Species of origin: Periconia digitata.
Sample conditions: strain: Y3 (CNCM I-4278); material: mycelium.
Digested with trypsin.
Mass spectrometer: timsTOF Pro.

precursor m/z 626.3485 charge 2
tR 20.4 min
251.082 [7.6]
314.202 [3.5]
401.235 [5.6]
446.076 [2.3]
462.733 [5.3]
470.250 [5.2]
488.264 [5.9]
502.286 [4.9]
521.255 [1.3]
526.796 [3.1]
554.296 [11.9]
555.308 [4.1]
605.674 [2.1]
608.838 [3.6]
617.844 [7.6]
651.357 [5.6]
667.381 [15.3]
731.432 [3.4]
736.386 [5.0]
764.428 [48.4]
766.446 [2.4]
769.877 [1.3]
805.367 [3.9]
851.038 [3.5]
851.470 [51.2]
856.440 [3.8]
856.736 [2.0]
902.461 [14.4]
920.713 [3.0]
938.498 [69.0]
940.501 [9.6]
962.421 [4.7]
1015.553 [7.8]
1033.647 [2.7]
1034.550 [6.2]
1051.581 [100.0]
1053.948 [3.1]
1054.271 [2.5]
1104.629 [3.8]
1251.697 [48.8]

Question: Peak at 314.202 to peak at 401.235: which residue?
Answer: Observed difference: 87.033. Matching residue: serine (S). Residue mass: 87.032.

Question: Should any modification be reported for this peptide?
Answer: Negative.

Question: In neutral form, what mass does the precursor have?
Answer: 1250.682 Da. Working: subtract the proton mass 1.00728 from the m/z, then multiply by 2.

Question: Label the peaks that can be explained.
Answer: {"554.296": "y4+", "667.381": "y5+", "764.428": "y6+", "851.470": "y7+", "938.498": "y8+", "1051.581": "y9+", "314.202": "b3+", "401.235": "b4+", "488.264": "b5+", "1034.550": "y9-NH3+", "470.250": "b5-H2O+", "617.844": "precursor-NH3++", "1251.697": "precursor+"}

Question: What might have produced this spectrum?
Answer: TVLSSPIEHIR
How sure: 99%

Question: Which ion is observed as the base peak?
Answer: Identity of m/z 1051.581: y9+ - the last 9 residues (LSSPIEHIR), charge 1+.

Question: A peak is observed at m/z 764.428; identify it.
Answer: The signal at m/z 764.428 is annotated y6+: the last 6 residues (PIEHIR), charge 1+.

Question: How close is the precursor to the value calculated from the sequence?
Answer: Since the calculated m/z is 626.3564, the error works out to -12.6 ppm.